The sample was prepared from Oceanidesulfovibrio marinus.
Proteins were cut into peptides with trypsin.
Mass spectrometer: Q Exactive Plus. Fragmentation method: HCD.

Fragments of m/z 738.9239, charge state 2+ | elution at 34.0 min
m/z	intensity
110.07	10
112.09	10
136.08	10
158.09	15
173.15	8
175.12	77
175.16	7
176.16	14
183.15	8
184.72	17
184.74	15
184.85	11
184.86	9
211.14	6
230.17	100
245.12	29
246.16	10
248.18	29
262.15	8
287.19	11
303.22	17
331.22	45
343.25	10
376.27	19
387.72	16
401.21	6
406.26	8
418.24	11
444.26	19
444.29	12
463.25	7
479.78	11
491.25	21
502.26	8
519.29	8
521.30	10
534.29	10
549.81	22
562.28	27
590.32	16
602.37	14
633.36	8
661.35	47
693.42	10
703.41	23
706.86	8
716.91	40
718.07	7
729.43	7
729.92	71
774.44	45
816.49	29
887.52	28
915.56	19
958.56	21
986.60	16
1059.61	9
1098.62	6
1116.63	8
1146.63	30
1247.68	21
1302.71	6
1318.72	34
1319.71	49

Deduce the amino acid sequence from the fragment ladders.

Given a precursor m/z of 738.9239 and a charge of 2+, the neutral mass equals 1475.833 Da.

y series, C-terminal residue first, counted from water plus a proton (19.018):
y1 175.12: +156.10 = R
y2 262.15: +87.03 = S
y ion 418.24: +156.09 = a gap that may be R, or G + V (this step gives no order)
y ion 519.29: +101.05 = T
y ion 590.32: +71.03 = A
y ion 703.41: +113.09 = L/I
y ion 816.49: +113.08 = L/I
y ion 915.56: +99.07 = V
y ion 986.60: +71.04 = A
y ion 1146.63: +160.03 = C(+57.02)
The last y ion falls 330.21 short of MH+, which corresponds to T with the terminal +229.16

b series, read from the N-terminus, starting from a proton (1.007):
b1 331.22: +330.21 = T with the terminal +229.16
b2 491.25: +160.03 = C(+57.02)
b3 562.28: +71.03 = A
b4 661.35: +99.07 = V
b5 774.44: +113.09 = L/I
b6 887.52: +113.08 = L/I
b7 958.56: +71.04 = A
b8 1059.61: +101.05 = T
b9 1116.63: +57.02 = G
Between the last b ion and the whole peptide (MH+ - H2O): 342.20 = a gap that may be R + W (this step gives no order)

Across the two ladders, b 1116.63 to the complement of y 262.15: 99.07 = V

The sequence assigned to this spectrum is [+229.1629]-TC[+57.0215]AVILATGVSR, and its computed mass is 1475.833 Da. The mass differences alone cannot distinguish L from I.

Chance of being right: 0.99
Identified fragments:
230.17 intact tag
175.12 y(1)
729.92 precursor-H2O 2+
661.35 b(4)
331.22 b(1)
774.44 b(5)
1146.63 y(11)
245.12 y(2)-NH3
816.49 y(8)
887.52 b(6)
562.28 b(3)
703.41 y(7)
491.25 b(2)
958.56 b(7)
915.56 y(9)
303.22 a(1)
986.60 y(10)
590.32 y(6)
158.09 y(1)-NH3
418.24 y(4)
112.09 imm. R-NH3
534.29 a(3)
1059.61 b(8)
262.15 y(2)
1116.63 b(9)
519.29 y(5)
502.26 y(5)-NH3
633.36 a(4)
463.25 a(2)
1098.62 b(9)-H2O
401.21 y(4)-NH3